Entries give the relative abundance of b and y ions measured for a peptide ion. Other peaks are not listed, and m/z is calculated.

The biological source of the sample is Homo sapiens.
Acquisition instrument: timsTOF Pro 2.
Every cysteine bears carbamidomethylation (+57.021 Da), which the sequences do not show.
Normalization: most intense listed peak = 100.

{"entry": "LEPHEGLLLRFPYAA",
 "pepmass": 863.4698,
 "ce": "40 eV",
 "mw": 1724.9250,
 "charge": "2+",
 "mz": [1386.753,1305.731,1249.694,1158.663,1120.651,1063.630,1002.562,950.546,889.478,837.462,776.394,724.378,663.310,606.288,568.277,477.246,421.208,324.155],
 "intensity": [27,37,64,53,34,47,53,66,58,53,100,55,90,74,60,66,81,69],
 "ion": ["y12+","b11+","y11+","b10+","y10+","y9+","b9+","y8+","b8+","y7+","b7+","y6+","b6+","b5+","y5+","b4+","y4+","y3+"]}

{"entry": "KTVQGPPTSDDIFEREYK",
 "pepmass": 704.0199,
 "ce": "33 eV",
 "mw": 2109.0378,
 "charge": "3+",
 "mz": [1515.733,1402.649,1214.569,1126.537,1099.542,1011.511,991.479,984.515,982.473,940.955,900.942,896.484,891.421,871.431,836.420,827.391,809.452,798.881,750.354,724.362,701.828,693.849,620.314,611.351,563.772,550.275,514.298,492.761,457.277,436.219,310.176,306.179],
 "intensity": [22,25,43,32,52,30,5,24,44,52,54,27,42,47,49,62,52,53,22,20,57,100,57,12,61,68,43,74,46,61,59,63],
 "ion": ["b14+","y11+","y9+","b11+","y8+","b10+","y17++","y7+","b17++","y16++","b16++","b9+","y15++","y6+","b15++","y14++","b8+","y13++","y12++","y5+","y11++","b13++","b12++","b6+","b11++","y8++","b5+","y7++","b4+","y6++","y2+","b6++"]}

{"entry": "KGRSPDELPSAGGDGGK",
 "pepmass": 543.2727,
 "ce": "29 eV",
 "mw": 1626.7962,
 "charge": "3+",
 "mz": [987.474,883.463,858.432,770.379,745.348,648.295,643.797,641.337,598.307,569.796,561.263,490.226,442.235,429.719,385.693,376.183,373.177,342.225,321.172],
 "intensity": [43,71,29,100,99,73,22,46,44,71,48,58,55,46,67,42,93,95,76],
 "ion": ["y11+","b8+","y10+","b7+","y9+","y8+","y14++","b6+","b12++","b11++","y7+","y6+","b8++","y10++","b7++","y4+","y9++","b3+","b6++"]}

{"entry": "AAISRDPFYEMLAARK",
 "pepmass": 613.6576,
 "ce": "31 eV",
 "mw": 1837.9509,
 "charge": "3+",
 "mz": [1225.640,1150.553,1021.510,981.519,858.447,848.946,818.455,792.404,733.361,711.378,689.413,670.837,614.326,613.324,575.780,558.372,511.259,499.299,491.263,445.288,429.727,409.731,374.251,356.193],
 "intensity": [44,7,52,44,49,39,29,63,65,44,52,88,88,100,27,34,93,58,33,55,65,97,67,88],
 "ion": ["y10+","b10+","b9+","y8+","b8+","y14++","y7+","y13++","b13++","b7+","y6+","y11++","b6+","y10++","b10++","y5+","b9++","b5+","y8++","y4+","b8++","y7++","y3+","b7++"]}

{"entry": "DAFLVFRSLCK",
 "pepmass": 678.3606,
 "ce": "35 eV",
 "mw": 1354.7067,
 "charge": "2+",
 "mz": [1209.609,1169.650,1049.578,1022.582,936.494,909.497,849.462,810.429,693.361,663.361,546.292,507.260,447.224,334.140],
 "intensity": [75,80,76,59,78,74,46,62,70,63,92,42,55,100],
 "ion": ["b10+","y9+","b9+","y8+","b8+","y7+","b7+","y6+","b6+","y5+","b5+","y4+","b4+","b3+"]}

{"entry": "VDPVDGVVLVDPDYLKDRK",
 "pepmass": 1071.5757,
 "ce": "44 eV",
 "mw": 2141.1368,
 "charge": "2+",
 "mz": [1361.742,1320.668,1248.658,1108.589,1034.563,993.562,894.493,781.409,682.341,526.251,303.214],
 "intensity": [78,81,68,50,25,9,32,100,55,38,70],
 "ion": ["y11+","b13+","y10+","b11+","y8+","b10+","b9+","b8+","b7+","b5+","y2+"]}

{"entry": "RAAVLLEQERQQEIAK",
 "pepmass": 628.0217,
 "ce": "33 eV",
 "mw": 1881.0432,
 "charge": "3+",
 "mz": [1371.723,1166.664,1129.596,1010.563,1001.537,881.520,872.495,868.476,863.478,832.958,827.960,792.441,776.416,753.462,742.907,716.394,711.894,686.365,647.865,629.823,624.419,588.335,583.836,565.302,511.335,505.785,501.272,460.277,441.264,436.751,398.251,377.235,331.234,218.150],
 "intensity": [3,3,4,6,4,9,6,81,11,70,4,1,100,5,6,6,16,6,18,27,4,10,17,10,27,1,8,11,11,16,24,10,20,8],
 "ion": ["y11+","b10+","y9+","b9+","y8+","b8+","y7+","b15++","y15++","b14++","y14++","y13++","b13++","b7+","y12++","y6+","b12++","y11++","b11++","y10++","b6+","y5+","b10++","y9++","b5+","b9++","y8++","y4+","b8++","y7++","b4+","b7++","y3+","y2+"]}

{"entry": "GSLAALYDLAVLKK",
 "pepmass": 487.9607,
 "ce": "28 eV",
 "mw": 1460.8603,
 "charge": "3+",
 "mz": [1133.693,1062.656,949.572,786.508,659.411,602.869,567.350,558.397,531.832,388.292,336.244,279.702],
 "intensity": [6,67,25,70,100,84,55,58,51,65,86,73],
 "ion": ["y10+","y9+","y8+","y7+","y12++","y11++","y10++","y5+","y9++","y3+","y6++","y5++"]}

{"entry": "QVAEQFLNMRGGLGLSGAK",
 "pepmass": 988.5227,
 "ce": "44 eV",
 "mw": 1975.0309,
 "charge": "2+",
 "mz": [1444.737,1420.773,1160.620,930.468,759.436,702.414,532.309,362.203],
 "intensity": [44,53,47,42,65,100,72,77],
 "ion": ["b13+","y14+","y12+","b8+","y9+","y8+","y6+","y4+"]}

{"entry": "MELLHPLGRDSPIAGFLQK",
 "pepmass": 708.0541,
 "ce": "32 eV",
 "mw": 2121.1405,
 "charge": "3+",
 "mz": [1162.604,988.525,960.551,931.536,924.495,874.994,873.519,867.953,818.452,776.466,765.909,749.922,721.370,625.322,624.317,524.292,487.258,374.174,261.090,194.631],
 "intensity": [36,67,35,14,42,29,29,100,52,40,64,93,31,79,39,57,42,37,30,5],
 "ion": ["b10+","b18++","y9+","y17++","b17++","y16++","y8+","b16++","y15++","y7+","b14++","y14++","b6+","b11++","b5+","b9++","b4+","b3+","b2+","y3++"]}

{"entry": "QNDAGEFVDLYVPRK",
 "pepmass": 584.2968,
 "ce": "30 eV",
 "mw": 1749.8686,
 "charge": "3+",
 "mz": [1136.646,890.509,775.482,762.305,697.377,662.398,661.859,615.237,499.335,400.267,331.703],
 "intensity": [39,17,15,44,73,68,72,73,46,71,100],
 "ion": ["y9+","y7+","y6+","b7+","y12++","y5+","y11++","b6+","y4+","y3+","y5++"]}

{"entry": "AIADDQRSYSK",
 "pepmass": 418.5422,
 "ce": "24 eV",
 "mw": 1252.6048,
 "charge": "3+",
 "mz": [998.454,883.427,768.400,640.341,591.791,554.257,535.249,499.731,442.217,384.704],
 "intensity": [20,13,40,14,50,48,100,60,68,62],
 "ion": ["y8+","y7+","y6+","y5+","y10++","b10++","y9++","y8++","y7++","y6++"]}

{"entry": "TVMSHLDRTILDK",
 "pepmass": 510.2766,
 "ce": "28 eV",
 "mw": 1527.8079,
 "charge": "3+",
 "mz": [1110.627,1041.515,973.568,940.467,860.484,784.366,745.457,714.387,664.853,599.333,589.356,555.817,487.287,375.224],
 "intensity": [18,16,44,22,62,13,28,32,100,79,27,67,34,65],
 "ion": ["y9+","b9+","y8+","b8+","y7+","b7+","y6+","y12++","y11++","y10++","y5+","y9++","y8++","y3+"]}

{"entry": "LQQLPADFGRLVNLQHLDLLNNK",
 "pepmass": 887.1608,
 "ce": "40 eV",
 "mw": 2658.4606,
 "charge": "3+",
 "mz": [1338.753,1321.722,1209.666,1145.637,1126.600,1089.095,1040.568,1005.050,972.544,966.537,947.536,874.002,829.478,766.409,726.902,716.394,710.899,661.365,651.382,620.346,604.343,601.367,580.345,547.801,488.283,483.772,483.293,370.208,242.150],
 "intensity": [21,15,38,15,15,98,19,30,18,8,35,35,18,24,35,32,26,40,18,51,33,23,32,39,14,58,26,100,45],
 "ion": ["b12+","y11+","y21++","y20++","b10+","y19++","y18++","y17++","b17++","y8+","y16++","y15++","y7+","b7+","b13++","y6+","y12++","y11++","b6+","b11++","y10++","y5+","b5+","y9++","y4+","y8++","b4+","b3+","b2+"]}